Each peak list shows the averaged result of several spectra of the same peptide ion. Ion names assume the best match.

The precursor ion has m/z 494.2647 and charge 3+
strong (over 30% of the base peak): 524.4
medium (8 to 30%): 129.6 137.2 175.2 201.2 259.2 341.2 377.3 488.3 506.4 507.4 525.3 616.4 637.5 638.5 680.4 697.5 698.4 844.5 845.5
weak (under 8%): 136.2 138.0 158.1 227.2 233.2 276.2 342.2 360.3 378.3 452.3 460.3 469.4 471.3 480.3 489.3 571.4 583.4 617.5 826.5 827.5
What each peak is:
175.2 → y_1
276.2 → y_2
377.3 → y_3
524.4 → y_4
637.5 → y_5
583.4 → b_5
697.5 → b_6
844.5 → b_7
158.1 → y_1-NH3
259.2 → y_2-NH3
360.3 → y_3-NH3
506.4 → y_4-H2O
826.5 → b_7-H2O
827.5 → b_7-NH3
201.2 → a_2
488.3 → precursor-H2O+++
378.3 → y_3 13C
525.3 → y_4 13C
638.5 → y_5 13C
698.4 → b_6 13C
845.5 → b_7 13C
Sequences that fit:
- DLKPENFLFTTR - very high, 99%
Modified residues: none | Molecular formula: C68H105N17O20 | Calculated mass: 1479.7722 Da | Matched intensity: 73% | Residues whose order the peaks leave open: D1-E5

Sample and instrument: The sample derives from Zea mays. Fragmentation: HCD. Fragment tolerance: 0.5 m/z.